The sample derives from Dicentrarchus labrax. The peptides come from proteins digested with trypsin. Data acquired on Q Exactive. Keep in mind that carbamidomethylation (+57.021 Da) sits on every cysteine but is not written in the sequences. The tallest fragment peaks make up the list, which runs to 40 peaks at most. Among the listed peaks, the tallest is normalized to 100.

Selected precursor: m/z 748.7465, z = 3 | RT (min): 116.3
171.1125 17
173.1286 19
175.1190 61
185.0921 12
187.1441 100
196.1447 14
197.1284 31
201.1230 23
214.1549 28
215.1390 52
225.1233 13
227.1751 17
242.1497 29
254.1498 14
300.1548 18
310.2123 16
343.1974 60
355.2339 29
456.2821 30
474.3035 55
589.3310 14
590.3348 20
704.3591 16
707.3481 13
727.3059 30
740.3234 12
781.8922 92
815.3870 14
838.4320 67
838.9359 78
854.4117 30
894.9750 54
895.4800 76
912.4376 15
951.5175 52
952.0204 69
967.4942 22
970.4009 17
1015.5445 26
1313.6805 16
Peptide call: TLQLLLSANESTLRDDVSLR
ID confidence: strong, 90%
Runners-up: -
PTMs: none
Theoretical neutral mass: 2243.2121 Da
Matched intensity: 79%
Bond coverage: 9 of 19
Protein: Fumarylacetoacetase (fah, A0A8C4GL82)
Protein's organism: Dicentrarchus labrax
Precursor neutral mass: 2243.218 Da
Residues the ladder does not order: T1-L2, S7-R14, V17-L19
Fragment ions: {"y1": 175.1190, "y4": 474.3035, "y5": 589.3310, "y6": 704.3591, "y14^2": 781.8922, "y15^2": 838.4320, "y16^2": 894.9750, "y17^2": 951.5175, "y18^2": 1015.5445, "b2": 215.1390, "b3": 343.1974, "b4": 456.2821, "b2-18": 197.1284, "a2": 187.1441, "internal LS-28": 173.1286, "internal LS": 201.1230, "internal LQ-28": 214.1549, "internal LL": 227.1751, "internal LQ": 242.1497, "internal LQL": 355.2339, "y15^2 13C": 838.9359, "y16^2 13C": 895.4800, "y17^2 13C": 952.0204}